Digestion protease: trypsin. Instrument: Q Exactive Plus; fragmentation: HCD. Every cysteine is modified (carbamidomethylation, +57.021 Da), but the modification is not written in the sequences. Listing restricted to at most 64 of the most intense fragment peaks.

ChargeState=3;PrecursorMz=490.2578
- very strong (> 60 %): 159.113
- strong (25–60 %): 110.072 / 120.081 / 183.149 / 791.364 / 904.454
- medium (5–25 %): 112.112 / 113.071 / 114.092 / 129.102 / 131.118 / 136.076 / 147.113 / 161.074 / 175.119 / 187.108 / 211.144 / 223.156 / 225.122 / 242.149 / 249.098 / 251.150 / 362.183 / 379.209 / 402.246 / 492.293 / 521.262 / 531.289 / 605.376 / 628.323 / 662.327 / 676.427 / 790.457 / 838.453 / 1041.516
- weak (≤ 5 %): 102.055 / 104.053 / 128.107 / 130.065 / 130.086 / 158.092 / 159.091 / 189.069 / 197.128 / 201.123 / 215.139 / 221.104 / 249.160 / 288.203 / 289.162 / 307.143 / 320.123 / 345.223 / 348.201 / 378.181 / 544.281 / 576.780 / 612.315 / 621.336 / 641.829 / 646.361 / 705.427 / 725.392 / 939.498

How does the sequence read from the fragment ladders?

Charge 3+ and m/z 490.2578 put the neutral mass of the precursor at 1467.752 Da.

The y series goes from the C-terminus, and its starting value is water plus a proton (19.018):
y1 175.119: +156.101 = R
y2 289.162: +114.043 = N
y3 402.246: +113.084 = L/I
y4 531.289: +129.043 = E
y5 662.327: +131.038 = M
y6 791.364: +129.037 = E
y7 904.454: +113.090 = L/I
y8 1041.516: +137.062 = H
From the final y ion to the full peptide (MH+): 427.24 = a gap (residues unknown)

What the steps support is [427.24 Da]HLEMELNR; they leave the rest open. Mass does not tell L from I, so L stands for either.

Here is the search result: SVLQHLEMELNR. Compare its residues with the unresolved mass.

SVLQ accounts for the 427.24 gap (calc. 427.243).
Whole peptide: calculated 1467.750 Da, measured 1467.752.

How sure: 99%
Matched peaks:
- a2, 159.113
- imm H, 110.072
- y7, 904.454
- y6, 791.364
- y8, 1041.516
- y5, 662.327
- b2, 187.108
- y1, 175.119
- int LQH, 379.209
- int LQHL, 492.293
- y8++, 521.262
- int HL, 251.150
- y4, 531.289
- y3, 402.246
- int HL-CO, 223.156
- int LQ, 242.149
- imm M, 104.053
- y1-NH3, 158.092
- y2, 289.162
- imm E, 102.055
- y10++, 641.829
- y9-NH3++, 576.780